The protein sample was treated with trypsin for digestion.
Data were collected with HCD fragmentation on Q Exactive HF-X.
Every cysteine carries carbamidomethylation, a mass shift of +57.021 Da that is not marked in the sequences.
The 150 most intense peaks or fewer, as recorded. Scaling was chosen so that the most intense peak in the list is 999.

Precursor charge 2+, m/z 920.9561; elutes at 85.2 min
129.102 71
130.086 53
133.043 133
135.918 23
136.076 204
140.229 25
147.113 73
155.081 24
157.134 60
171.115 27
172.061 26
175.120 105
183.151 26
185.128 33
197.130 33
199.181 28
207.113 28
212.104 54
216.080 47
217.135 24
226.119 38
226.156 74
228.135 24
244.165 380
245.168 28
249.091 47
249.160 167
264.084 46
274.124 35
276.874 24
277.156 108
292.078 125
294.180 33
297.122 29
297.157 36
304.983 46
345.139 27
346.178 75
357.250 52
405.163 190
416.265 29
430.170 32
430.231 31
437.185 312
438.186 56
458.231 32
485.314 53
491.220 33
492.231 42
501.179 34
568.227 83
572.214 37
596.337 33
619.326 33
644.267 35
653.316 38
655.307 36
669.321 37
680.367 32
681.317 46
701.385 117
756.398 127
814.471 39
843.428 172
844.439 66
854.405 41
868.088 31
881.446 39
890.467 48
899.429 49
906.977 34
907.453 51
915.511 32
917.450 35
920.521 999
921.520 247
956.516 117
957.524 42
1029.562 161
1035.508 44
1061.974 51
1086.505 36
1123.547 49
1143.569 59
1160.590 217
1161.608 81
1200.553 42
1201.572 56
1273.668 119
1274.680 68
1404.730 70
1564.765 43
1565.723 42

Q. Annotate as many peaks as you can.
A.
| m/z | ion |
|---|---|
| 147.11 | y1 +K |
| 244.17 | y2 +P |
| 357.25 | y3 +I |
| 485.31 | y5 +GA |
| 701.39 | y7 +SE |
| 814.47 | y8 +I |
| 915.51 | y9 +T |
| 1029.56 | y10 +N |
| 1160.59 | y11 +M |
| 1273.67 | y12 +L |
| 1404.73 | y13 +M |
| 1564.77 | y14 +C |
| 277.16 | b2 +YL |
| 437.19 | b3 +C |
| 568.23 | b4 +M |
| 681.32 | b5 +L |
| 129.10 | y1-H2O |
| 130.09 | y1-NH3 |
| 226.16 | y2-H2O |
| 596.34 | y6-H2O |
| 1143.57 | y11-NH3 |
| 249.16 | a2 |
| 653.32 | a5 |
| 157.13 | int(AI-CO) |
| 185.13 | int(AI) |
| 264.08 | int(CM-CO) |
| 274.12 | int(LC) |
| 292.08 | int(CM) |
| 345.14 | int(SEGA) |
| 405.16 | int(LCM) |
| 133.04 | immonium C(cam) |
| 136.08 | immonium Y |
| 245.17 | y2 isotope |
| 438.19 | b3 isotope |
| 1274.68 | y12 isotope |

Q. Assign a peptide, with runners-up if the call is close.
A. YLCMLMNTISEGAIPK 0.99

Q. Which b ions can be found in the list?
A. b2, b3, b4 and b5.

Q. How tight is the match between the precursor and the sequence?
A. Theoretical m/z 920.9539; mass error +2.4 ppm.

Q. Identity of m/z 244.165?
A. For m/z 244.165, the assignment is y2: the last 2 residues (PK), charge 1+.